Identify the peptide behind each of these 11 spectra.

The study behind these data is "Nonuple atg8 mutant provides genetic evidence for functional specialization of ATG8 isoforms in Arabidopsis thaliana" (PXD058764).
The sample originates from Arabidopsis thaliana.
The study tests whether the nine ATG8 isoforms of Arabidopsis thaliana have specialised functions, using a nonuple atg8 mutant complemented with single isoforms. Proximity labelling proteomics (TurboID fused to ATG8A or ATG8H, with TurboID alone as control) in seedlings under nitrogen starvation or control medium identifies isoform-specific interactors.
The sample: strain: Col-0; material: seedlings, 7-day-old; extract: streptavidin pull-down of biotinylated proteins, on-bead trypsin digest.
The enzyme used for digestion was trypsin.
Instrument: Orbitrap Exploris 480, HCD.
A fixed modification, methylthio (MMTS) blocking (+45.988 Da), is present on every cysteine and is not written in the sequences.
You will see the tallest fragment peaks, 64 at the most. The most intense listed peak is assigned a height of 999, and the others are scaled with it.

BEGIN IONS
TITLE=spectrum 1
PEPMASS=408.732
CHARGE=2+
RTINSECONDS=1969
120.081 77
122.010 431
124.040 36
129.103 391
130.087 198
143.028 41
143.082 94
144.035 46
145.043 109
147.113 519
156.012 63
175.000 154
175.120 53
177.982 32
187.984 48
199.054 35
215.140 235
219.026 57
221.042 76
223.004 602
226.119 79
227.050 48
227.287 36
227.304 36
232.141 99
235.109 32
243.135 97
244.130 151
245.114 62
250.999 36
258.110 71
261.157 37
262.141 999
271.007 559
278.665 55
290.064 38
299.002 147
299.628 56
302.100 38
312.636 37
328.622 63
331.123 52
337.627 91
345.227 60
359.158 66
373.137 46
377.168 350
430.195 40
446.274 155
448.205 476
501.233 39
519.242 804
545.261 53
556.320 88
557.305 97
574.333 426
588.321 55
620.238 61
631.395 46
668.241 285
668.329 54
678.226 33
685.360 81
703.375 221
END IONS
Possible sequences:
1) LEQTLGR, firm, 99%
Modified residues: none | Formula: C34H61N11O12 | Theoretical neutral mass: 815.4501 Da | Neutral mass: 815.449 Da
Assignments: 175.120 y1, 215.140 a2, 232.141 y2, 243.135 b2, 278.665 y5-H2O 2+, 345.227 y3, 446.274 y4, 556.320 y5-H2O, 557.305 y5-NH3, 574.333 y5, 685.360 y6-H2O, 703.375 y6

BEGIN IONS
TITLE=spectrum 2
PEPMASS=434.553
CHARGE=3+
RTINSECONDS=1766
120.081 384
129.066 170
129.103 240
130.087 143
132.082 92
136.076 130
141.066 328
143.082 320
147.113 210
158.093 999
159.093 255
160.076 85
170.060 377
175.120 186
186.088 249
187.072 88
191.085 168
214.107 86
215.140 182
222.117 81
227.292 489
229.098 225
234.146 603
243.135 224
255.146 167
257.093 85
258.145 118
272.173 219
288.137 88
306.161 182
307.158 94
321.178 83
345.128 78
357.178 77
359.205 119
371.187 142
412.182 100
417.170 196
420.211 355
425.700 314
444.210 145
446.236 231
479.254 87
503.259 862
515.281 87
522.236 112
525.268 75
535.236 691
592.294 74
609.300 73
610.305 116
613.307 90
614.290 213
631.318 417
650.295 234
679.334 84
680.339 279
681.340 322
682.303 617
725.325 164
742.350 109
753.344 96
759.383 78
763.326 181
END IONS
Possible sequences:
1) LENSVQQGSSPR, firm, 99%
Modified residues: none | Formula: C52H88N18O21 | Theoretical neutral mass: 1300.6371 Da | Neutral mass: 1300.637 Da
Assignments: 158.093 y1-NH3, 175.120 y1, 215.140 a2, 243.135 b2, 255.146 y2-NH3, 272.173 y2, 307.158 y6-H2O 2+, 357.178 b3, 359.205 y3, 371.187 y7-H2O 2+, 444.210 b4, 446.236 y4, 503.259 y5, 525.268 b5-H2O, 613.307 y6-H2O, 614.290 y6-NH3, 631.318 y6, 742.350 y7-NH3, 759.383 y7

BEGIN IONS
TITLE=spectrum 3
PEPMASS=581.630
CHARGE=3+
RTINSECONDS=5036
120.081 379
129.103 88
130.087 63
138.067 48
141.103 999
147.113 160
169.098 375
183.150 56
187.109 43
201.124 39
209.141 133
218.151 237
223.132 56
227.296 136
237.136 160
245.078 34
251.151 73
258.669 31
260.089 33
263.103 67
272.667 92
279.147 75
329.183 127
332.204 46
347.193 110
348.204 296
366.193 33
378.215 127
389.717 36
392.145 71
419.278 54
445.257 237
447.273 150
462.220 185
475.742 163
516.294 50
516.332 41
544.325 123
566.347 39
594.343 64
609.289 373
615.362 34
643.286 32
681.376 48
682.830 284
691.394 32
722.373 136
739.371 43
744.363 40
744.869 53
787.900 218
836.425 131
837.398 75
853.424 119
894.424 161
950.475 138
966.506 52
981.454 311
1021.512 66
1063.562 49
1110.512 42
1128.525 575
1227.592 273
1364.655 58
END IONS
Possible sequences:
1) APPLHVFSGDIFDEAK, firm, 99%
Modified residues: none | Formula: C81H119N19O24 | Theoretical neutral mass: 1741.8675 Da | Neutral mass: 1741.868 Da
Assignments: 120.081 imm. F, 129.103 y1-H2O, 130.087 y1-NH3, 141.103 a2, 147.113 y1, 169.098 b2, 201.124 y2-NH3, 209.141 int HV-CO, 218.151 y2, 237.136 int HV, 245.078 int DE, 251.151 int LH, 260.089 int SGD, 263.103 int FD, 329.183 y3-H2O, 347.193 y3, 348.204 int PLH, 392.145 int FDE, 445.257 int PPLH, 447.273 int PLHV, 462.220 y4, 516.294 b5, 544.325 int PPLHV, 594.343 int PLHVF, 609.289 y5, 615.362 b6, 681.376 int PLHVFS, 682.830 y12 2+, 691.394 int PPLHVF, 722.373 y6, 739.371 y13 2+, 787.900 y14 2+, 836.425 y15 2+, 837.398 y7, 894.424 y8, 981.454 y9, 1021.512 b10, 1110.512 y10-H2O, 1128.525 y10, 1227.592 y11, 1364.655 y12

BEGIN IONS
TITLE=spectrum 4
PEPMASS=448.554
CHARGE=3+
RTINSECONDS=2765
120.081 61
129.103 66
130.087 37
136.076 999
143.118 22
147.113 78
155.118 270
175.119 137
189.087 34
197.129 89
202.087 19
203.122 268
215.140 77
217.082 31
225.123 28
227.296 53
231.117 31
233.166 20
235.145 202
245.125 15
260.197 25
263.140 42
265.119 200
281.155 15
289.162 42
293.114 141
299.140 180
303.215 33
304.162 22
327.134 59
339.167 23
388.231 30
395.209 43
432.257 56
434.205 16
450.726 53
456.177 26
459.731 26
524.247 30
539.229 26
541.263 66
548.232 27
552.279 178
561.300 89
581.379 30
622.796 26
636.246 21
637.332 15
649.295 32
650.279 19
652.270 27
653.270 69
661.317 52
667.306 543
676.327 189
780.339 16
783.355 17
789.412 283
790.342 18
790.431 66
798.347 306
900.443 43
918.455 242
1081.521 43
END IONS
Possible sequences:
1) VYYELDEERK, firm, 99%
Modified residues: none | Formula: C60H90N14O21 | Theoretical neutral mass: 1342.6405 Da | Neutral mass: 1342.640 Da
Assignments: 129.103 y1-H2O, 130.087 y1-NH3, 136.076 imm. Y, 147.113 y1, 235.145 a2, 263.140 b2, 265.119 int YE-CO, 281.155 y4 2+, 293.114 int YE, 299.140 int YY-CO, 303.215 y2, 327.134 int YY, 395.209 y6 2+, 432.257 y3, 450.726 y7-H2O 2+, 456.177 int YYE, 459.731 y7 2+, 541.263 y8 2+, 561.300 y4, 622.796 y9 2+, 676.327 y5, 783.355 b6, 789.412 y6, 900.443 y7-H2O, 918.455 y7, 1081.521 y8

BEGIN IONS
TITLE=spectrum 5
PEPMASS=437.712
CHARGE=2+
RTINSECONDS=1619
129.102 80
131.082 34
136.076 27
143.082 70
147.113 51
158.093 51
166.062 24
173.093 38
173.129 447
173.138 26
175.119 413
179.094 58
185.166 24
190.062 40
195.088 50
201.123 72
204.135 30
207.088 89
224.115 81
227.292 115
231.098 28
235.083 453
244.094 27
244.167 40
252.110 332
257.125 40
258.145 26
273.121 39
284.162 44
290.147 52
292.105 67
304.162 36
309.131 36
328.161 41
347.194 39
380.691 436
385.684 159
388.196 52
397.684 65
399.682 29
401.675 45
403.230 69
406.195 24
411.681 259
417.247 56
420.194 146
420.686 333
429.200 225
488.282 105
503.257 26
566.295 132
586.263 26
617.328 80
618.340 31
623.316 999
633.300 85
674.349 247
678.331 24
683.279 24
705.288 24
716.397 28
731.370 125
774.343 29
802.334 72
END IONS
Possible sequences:
1) NHGYLDR, firm, 99%
Modified residues: none | Formula: C37H55N13O12 | Theoretical neutral mass: 873.4093 Da | Neutral mass: 873.409 Da
Assignments: 136.076 imm. Y, 158.093 y1-NH3, 175.119 y1, 195.088 int HG, 224.115 a2, 235.083 b2-NH3, 252.110 b2, 273.121 y2-NH3, 290.147 y2, 292.105 b3-NH3, 309.131 b3, 380.691 y6 2+, 403.230 y3, 429.200 p-NH3 2+, 566.295 y4, 623.316 y5, 683.279 b6-NH3

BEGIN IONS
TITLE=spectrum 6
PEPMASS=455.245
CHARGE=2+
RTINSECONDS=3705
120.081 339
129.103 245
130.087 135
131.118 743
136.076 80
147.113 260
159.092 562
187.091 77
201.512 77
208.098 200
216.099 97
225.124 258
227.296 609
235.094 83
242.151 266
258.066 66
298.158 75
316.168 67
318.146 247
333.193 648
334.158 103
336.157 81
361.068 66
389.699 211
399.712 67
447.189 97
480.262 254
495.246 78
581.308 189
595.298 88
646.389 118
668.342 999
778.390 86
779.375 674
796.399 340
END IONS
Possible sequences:
1) LQSTFWK, firm, 99%
Modified residues: none | Formula: C44H64N10O11 | Theoretical neutral mass: 908.4756 Da | Neutral mass: 908.475 Da
Assignments: 120.081 imm. F, 129.103 y1-H2O, 130.087 y1-NH3, 147.113 y1, 159.092 imm. W, 216.099 int QS, 225.124 b2-NH3, 242.151 b2, 316.168 y2-NH3, 318.146 int STF-H2O, 333.193 y2, 334.158 int FW, 336.157 int STF, 389.699 y6-H2O 2+, 480.262 y3, 581.308 y4, 668.342 y5, 778.390 y6-H2O, 779.375 y6-NH3, 796.399 y6

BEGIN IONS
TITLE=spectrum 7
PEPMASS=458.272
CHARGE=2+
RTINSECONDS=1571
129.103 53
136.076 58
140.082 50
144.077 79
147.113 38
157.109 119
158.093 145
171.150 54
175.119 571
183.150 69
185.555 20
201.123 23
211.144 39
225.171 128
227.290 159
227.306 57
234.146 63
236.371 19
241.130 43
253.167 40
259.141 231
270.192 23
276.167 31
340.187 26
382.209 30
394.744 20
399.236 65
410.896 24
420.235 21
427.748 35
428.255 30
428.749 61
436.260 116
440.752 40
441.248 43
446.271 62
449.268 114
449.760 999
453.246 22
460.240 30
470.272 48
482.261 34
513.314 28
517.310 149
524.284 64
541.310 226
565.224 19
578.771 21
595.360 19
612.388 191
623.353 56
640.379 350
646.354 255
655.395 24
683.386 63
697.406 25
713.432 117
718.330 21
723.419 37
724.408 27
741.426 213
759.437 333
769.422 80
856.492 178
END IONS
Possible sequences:
1) RLEAAVTR, firm, 99%
Modified residues: none | Formula: C38H70N14O12 | Theoretical neutral mass: 914.5298 Da | Neutral mass: 914.529 Da
Assignments: 157.109 y1-H2O, 158.093 y1-NH3, 175.119 y1, 201.123 int VT, 253.167 b2-NH3, 259.141 y2-NH3, 270.192 b2, 276.167 y2, 382.209 b3-NH3, 399.236 b3, 446.271 y4, 449.268 p-H2O 2+, 449.760 p-NH3 2+, 453.246 b4-NH3, 470.272 b4, 513.314 a5, 517.310 y5, 524.284 b5-NH3, 541.310 b5, 612.388 a6, 623.353 b6-NH3, 640.379 b6, 646.354 y6, 713.432 a7, 723.419 b7-H2O, 741.426 b7, 759.437 y7

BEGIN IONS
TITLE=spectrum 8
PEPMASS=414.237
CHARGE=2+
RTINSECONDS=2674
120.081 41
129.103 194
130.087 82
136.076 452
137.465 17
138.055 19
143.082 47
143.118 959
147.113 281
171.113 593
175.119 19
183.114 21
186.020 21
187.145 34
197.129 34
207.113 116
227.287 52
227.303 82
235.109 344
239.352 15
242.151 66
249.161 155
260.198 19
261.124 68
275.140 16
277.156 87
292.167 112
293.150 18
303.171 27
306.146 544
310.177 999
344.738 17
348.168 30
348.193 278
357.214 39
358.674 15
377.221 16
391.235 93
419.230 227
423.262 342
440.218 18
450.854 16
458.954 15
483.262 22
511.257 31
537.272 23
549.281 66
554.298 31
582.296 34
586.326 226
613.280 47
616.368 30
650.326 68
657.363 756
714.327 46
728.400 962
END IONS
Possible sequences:
1) VAAYIYK, firm, 99%
Modified residues: none | Formula: C41H62N8O10 | Theoretical neutral mass: 826.4589 Da | Neutral mass: 826.459 Da
Assignments: 129.103 y1-H2O, 130.087 y1-NH3, 136.076 imm. Y, 143.082 int AA, 143.118 a2, 147.113 y1, 171.113 b2, 207.113 int AY-CO, 235.109 int AY, 242.151 b3, 249.161 int YI-CO, 277.156 int YI, 292.167 y2-H2O, 293.150 y2-NH3, 306.146 int AAY, 310.177 y2, 348.193 int AYI, 419.230 int AAYI, 423.262 y3, 440.218 int YIY, 511.257 int AYIY, 586.326 y4, 657.363 y5, 728.400 y6

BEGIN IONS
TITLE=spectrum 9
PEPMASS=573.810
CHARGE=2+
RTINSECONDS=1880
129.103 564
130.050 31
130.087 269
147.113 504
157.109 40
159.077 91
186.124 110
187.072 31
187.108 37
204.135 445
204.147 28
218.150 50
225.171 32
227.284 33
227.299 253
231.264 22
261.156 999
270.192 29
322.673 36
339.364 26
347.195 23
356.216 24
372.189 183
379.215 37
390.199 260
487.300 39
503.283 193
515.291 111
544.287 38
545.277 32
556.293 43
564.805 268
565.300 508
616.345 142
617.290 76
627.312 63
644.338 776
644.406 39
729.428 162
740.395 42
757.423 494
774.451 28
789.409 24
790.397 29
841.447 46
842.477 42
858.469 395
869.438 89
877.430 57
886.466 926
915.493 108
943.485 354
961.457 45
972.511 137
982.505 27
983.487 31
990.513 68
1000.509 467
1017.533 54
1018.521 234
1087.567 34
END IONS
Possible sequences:
1) RLSSAELEGGK, firm, 99%
Modified residues: none | Formula: C47H83N15O18 | Theoretical neutral mass: 1145.6041 Da | Neutral mass: 1145.605 Da
Assignments: 129.103 y1-H2O, 130.087 y1-NH3, 147.113 y1, 159.077 int SA, 186.124 y2-H2O, 187.072 int EG, 187.108 y2-NH3, 204.135 y2, 261.156 y3, 270.192 b2, 322.673 b6 2+, 372.189 y4-H2O, 379.215 b7 2+, 390.199 y4, 487.300 a5, 503.283 y5, 515.291 b5, 564.805 p-H2O 2+, 565.300 p-NH3 2+, 616.345 a6, 627.312 b6-NH3, 644.338 b6, 729.428 a7, 740.395 b7-NH3, 757.423 b7, 790.397 y8, 858.469 a8, 869.438 b8-NH3, 877.430 y9, 886.466 b8, 915.493 a9, 943.485 b9, 972.511 y10-H2O, 982.505 b10-H2O, 983.487 b10-NH3, 990.513 y10, 1000.509 b10

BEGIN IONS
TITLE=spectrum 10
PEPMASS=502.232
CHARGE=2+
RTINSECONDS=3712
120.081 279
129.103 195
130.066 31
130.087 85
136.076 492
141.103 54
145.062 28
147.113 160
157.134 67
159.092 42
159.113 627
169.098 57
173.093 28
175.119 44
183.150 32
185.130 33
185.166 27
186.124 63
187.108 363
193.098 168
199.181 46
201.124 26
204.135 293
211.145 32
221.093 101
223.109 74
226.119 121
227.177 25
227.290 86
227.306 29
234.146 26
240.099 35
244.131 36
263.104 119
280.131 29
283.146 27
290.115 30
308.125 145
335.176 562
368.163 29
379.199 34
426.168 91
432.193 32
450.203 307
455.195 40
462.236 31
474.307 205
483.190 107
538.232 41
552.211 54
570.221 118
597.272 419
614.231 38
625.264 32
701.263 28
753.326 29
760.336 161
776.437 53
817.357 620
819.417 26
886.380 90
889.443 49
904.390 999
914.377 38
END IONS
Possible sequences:
1) VSGYFDMGK, firm, 99%
Modified residues: none | Formula: C45H66N10O14S | Theoretical neutral mass: 1002.4481 Da | Neutral mass: 1002.449 Da
Assignments: 120.081 imm. F, 129.103 y1-H2O, 130.087 y1-NH3, 136.076 imm. Y, 145.062 int SG, 147.113 y1, 159.113 a2, 169.098 b2-H2O, 186.124 y2-H2O, 187.108 b2, 193.098 int GY-CO, 204.135 y2, 221.093 int GY, 226.119 b3-H2O, 244.131 b3, 263.104 int FD, 290.115 int SGY-H2O, 308.125 int SGY, 335.176 y3, 368.163 int GYF, 426.168 int YFD, 432.193 y4-H2O, 450.203 y4, 455.195 int SGYF, 483.190 int GYFD, 597.272 y5, 760.336 y6, 817.357 y7, 886.380 y8-H2O, 904.390 y8

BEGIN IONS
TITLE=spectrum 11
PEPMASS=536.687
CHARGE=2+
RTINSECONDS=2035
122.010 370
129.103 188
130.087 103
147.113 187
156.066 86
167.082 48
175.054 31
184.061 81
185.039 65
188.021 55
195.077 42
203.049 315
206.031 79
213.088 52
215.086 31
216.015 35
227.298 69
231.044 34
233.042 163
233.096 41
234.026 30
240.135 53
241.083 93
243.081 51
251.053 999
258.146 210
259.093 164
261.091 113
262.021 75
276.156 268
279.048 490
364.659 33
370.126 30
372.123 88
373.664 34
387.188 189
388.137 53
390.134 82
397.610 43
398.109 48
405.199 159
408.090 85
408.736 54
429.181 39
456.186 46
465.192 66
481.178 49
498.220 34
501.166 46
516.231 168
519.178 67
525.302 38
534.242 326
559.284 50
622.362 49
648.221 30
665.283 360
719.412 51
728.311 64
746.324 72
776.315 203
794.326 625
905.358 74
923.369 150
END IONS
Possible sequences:
1) CEEMEEEK, firm, 99%
Modified residues: only the fixed ones | Formula: C40H65N9O19S3 | Theoretical neutral mass: 1071.3559 Da | Neutral mass: 1071.359 Da
Assignments: 122.010 a1, 129.103 y1-H2O, 130.087 y1-NH3, 147.113 y1, 233.096 int EM-CO, 241.083 int EE-H2O, 243.081 int EM-H2O, 251.053 a2, 258.146 y2-H2O, 259.093 int EE, 261.091 int EM, 276.156 y2, 279.048 b2, 370.126 int EEE-H2O, 372.123 int EEM-H2O, 387.188 y3-H2O, 388.137 int EEE, 390.134 int EEM, 405.199 y3, 408.090 b3, 516.231 y4-H2O, 519.178 int EEME, 534.242 y4, 665.283 y5, 776.315 y6-H2O, 794.326 y6, 905.358 y7-H2O, 923.369 y7